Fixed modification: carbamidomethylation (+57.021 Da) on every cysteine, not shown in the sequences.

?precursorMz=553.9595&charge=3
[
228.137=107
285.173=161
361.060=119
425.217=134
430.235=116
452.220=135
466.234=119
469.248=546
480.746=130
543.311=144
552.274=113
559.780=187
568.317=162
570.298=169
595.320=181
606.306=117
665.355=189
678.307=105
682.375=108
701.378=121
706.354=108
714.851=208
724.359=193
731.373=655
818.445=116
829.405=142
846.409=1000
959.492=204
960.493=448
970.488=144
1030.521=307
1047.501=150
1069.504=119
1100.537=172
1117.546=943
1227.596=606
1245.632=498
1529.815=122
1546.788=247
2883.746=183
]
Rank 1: ITLSQLASDRTDSPR [medium]
Fragment ions: b5+ at 543.311, y13-NH3++ at 714.851, y6+ at 731.373, y7+ at 846.409, y10-NH3+ at 1100.537, y10+ at 1117.546, y11-H2O+ at 1227.596, y11+ at 1245.632, y14+ at 1546.788

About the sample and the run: Protease used: trypsin. The instrument used was timsTOF Pro.